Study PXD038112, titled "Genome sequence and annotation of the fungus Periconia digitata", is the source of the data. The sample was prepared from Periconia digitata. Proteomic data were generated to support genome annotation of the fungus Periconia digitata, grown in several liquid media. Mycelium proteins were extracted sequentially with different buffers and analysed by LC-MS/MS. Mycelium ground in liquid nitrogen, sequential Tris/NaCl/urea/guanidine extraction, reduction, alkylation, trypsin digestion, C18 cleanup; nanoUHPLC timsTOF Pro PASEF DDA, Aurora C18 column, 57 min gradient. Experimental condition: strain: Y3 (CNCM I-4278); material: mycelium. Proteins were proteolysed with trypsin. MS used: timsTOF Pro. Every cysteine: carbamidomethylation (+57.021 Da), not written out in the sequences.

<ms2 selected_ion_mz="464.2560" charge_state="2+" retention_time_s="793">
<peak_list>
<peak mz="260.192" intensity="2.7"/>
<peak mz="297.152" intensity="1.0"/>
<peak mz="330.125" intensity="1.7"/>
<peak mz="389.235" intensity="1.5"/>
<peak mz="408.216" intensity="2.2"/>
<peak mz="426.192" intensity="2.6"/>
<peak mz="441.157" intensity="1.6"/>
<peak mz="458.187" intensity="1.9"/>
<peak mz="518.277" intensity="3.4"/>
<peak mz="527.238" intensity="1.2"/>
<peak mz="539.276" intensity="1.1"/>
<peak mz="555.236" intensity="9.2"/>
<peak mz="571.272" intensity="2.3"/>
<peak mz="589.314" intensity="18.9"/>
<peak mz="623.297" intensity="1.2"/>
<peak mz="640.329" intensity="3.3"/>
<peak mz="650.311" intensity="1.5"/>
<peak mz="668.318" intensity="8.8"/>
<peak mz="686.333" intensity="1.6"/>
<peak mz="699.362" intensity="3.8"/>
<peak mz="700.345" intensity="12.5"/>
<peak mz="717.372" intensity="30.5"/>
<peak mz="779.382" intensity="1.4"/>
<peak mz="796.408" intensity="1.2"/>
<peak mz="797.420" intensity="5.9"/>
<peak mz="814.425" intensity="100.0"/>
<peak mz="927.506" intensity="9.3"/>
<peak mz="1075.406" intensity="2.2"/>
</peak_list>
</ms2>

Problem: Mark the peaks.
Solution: 260.192 = y2, 297.152 = int. PQA, 330.125 = int. AEE, 389.235 = y3, 426.192 = int. PQAE, 458.187 = int. QAEE, 518.277 = y4, 539.276 = b5, 555.236 = int. PQAEE, 589.314 = y5, 650.311 = b6-H2O, 668.318 = b6, 699.362 = y6-H2O, 700.345 = y6-NH3, 717.372 = y6, 796.408 = y7-H2O, 814.425 = y7, 927.506 = precursor

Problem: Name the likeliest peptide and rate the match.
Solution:
1. IPQAEELK, probability 0.99

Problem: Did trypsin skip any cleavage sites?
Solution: No missed cleavages.

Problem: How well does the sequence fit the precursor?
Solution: Using the theoretical m/z of 464.2609, one obtains an error of -10.6 ppm.